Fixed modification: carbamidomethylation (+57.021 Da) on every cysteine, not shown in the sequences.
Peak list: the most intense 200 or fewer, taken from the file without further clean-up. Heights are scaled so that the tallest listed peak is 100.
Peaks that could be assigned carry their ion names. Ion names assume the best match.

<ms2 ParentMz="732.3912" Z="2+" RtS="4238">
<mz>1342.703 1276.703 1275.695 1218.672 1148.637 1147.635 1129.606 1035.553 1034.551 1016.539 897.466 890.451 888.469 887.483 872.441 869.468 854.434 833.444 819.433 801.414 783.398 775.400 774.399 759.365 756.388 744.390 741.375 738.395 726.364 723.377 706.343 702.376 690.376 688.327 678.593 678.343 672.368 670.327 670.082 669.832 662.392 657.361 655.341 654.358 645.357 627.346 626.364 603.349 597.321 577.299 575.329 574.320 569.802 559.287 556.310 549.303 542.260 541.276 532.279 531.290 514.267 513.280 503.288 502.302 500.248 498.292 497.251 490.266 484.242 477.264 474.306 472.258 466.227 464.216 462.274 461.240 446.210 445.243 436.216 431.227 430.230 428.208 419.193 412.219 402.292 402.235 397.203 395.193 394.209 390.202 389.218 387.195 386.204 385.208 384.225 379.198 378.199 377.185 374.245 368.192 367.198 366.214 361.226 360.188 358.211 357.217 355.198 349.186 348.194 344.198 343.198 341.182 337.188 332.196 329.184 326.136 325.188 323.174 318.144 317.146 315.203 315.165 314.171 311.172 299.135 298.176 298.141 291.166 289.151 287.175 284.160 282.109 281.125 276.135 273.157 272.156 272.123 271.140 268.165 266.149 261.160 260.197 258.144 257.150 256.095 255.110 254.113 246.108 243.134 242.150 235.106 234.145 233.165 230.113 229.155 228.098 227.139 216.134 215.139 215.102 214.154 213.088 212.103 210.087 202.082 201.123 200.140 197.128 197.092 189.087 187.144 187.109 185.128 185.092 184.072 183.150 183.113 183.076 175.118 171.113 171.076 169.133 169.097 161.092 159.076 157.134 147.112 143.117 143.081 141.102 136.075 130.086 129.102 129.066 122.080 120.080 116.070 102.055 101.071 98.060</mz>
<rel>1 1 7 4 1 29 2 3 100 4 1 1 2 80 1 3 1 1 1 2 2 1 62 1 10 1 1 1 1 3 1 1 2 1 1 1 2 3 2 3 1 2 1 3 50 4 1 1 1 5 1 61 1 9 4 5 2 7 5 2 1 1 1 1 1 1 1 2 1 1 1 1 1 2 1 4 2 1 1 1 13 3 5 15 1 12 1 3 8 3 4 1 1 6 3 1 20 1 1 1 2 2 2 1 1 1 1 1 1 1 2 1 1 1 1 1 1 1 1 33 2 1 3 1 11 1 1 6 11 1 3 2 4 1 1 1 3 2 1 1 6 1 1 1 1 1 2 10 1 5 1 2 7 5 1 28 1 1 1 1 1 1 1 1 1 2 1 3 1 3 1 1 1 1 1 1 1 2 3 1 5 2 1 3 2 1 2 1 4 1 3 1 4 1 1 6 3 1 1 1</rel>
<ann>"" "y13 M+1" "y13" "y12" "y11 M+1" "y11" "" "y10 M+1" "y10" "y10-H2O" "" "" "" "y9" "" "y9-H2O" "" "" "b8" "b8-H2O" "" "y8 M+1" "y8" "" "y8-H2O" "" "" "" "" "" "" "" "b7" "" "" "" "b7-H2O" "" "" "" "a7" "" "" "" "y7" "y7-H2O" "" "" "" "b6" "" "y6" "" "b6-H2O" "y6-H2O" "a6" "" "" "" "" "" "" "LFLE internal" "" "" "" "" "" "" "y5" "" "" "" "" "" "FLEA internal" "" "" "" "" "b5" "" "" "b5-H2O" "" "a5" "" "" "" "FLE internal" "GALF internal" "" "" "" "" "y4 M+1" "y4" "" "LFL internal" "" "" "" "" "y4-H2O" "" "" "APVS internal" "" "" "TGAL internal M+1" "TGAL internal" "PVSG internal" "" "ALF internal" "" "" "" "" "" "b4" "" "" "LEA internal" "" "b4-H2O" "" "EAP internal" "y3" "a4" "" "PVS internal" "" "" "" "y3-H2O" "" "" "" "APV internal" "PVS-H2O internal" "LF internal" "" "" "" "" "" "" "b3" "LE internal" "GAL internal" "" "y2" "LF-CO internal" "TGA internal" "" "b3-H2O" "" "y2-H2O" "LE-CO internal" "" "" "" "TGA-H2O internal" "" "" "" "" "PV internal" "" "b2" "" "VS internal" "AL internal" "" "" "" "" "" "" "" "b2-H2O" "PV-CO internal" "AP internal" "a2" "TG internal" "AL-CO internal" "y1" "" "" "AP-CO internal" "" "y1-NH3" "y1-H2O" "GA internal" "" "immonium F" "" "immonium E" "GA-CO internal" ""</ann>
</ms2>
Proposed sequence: STGALFLEAPVSGSK, 0.99
Precursor mass error: +0.7 ppm | Share of listed intensity explained: 80% | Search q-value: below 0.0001 | Protein match: Glyoxylate/succinic semialdehyde reductase 2 (KIW84_058050, A0A9D4X7U7) | Taxon: Pisum sativum

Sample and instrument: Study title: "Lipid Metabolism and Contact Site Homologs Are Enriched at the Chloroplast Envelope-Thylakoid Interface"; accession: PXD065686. Organism: Lathyrus oleraceus. Experimental condition: material: chloroplast membrane fraction; extract: sucrose gradient membrane fraction, in-gel tryptic digest. The peptides result from digestion with trypsin. The data come from Orbitrap Eclipse.